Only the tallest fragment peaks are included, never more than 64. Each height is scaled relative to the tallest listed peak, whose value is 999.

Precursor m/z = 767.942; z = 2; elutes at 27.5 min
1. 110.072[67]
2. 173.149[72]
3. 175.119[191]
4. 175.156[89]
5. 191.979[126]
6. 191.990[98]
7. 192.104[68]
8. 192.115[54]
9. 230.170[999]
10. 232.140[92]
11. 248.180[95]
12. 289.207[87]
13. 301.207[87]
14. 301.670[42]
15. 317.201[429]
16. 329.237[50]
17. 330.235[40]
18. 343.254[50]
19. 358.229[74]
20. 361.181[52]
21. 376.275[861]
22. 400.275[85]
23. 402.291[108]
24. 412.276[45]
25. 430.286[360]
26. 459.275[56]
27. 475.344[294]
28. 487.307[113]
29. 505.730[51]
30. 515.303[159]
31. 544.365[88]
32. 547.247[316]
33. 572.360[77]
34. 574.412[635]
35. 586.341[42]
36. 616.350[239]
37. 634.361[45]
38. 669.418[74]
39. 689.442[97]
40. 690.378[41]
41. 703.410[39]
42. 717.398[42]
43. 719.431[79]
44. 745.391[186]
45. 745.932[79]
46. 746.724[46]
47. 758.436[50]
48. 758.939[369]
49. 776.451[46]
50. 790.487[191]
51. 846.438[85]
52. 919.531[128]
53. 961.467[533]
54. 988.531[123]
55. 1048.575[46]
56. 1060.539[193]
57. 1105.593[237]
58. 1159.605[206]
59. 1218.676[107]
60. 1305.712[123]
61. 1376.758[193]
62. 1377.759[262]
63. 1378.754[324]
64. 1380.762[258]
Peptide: [TMT6plex]-SIGEETDVVK[TMT6plex] - firm
Mods: a TMT 6/10/11-plex tag on the N-terminus and a TMT 6/10/11-plex tag on K10; Formula: C61[13C]8H117N13[15N]2O23; Bonds covered: 9 of 9; Neutral mass: 1533.869 Da
Peaks accounted for: 230.170 [cleaved tag] | 289.207 [a1] | 317.201 [b1] | 376.275 [y1] | 402.291 [a2] | 412.276 [b2-H2O] | 430.286 [b2] | 475.344 [y2] | 487.307 [b3] | 574.412 [y3] | 616.350 [b4] | 689.442 [y4] | 717.398 [a5] | 745.391 [b5] | 758.939 [precursor-H2O^2] | 790.487 [y5] | 846.438 [b6] | 919.531 [y6] | 961.467 [b7] | 1048.575 [y7] | 1060.539 [b8] | 1105.593 [y8] | 1159.605 [b9] | 1218.676 [y9]

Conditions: The sample comes from Oceanidesulfovibrio marinus. The sample: run type: fraction series; strain: CS1; material: cells. The digesting enzyme was trypsin. The peptide ions were fragmented by HCD; the mass spectrometer was Q Exactive Plus.